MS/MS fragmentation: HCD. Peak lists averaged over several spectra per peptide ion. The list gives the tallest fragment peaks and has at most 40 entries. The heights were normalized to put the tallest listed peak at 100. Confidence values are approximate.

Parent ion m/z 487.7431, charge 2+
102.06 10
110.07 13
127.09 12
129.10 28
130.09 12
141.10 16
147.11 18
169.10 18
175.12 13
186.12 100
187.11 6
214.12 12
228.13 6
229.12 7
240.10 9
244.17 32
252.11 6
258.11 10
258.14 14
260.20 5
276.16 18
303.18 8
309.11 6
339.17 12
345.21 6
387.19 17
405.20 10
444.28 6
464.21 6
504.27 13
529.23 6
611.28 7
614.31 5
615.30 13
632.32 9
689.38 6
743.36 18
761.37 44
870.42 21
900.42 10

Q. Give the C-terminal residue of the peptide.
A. That is lysine (K).

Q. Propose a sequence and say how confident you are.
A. {"NVEQVEEK": 0.99}

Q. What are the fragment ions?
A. 102.06 [immonium E] | 129.10 [y1-H2O] | 130.09 [y1-NH3] | 147.11 [y1] | 186.12 [a2] | 214.12 [b2] | 228.13 [internal QV] | 229.12 [internal VE] | 240.10 [internal EQ-H2O] | 258.11 [internal EQ] | 258.14 [y2-H2O] | 276.16 [y2] | 387.19 [y3-H2O] | 405.20 [y3] | 504.27 [y4] | 614.31 [y5-H2O] | 615.30 [y5-NH3] | 632.32 [y5] | 743.36 [y6-H2O] | 761.37 [y6]

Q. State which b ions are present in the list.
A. b2.

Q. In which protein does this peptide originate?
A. Endonuclease III (nth, P0AB83), residues 155 to 162.

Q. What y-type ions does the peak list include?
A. y1, y2, y3, y4, y5 and y6.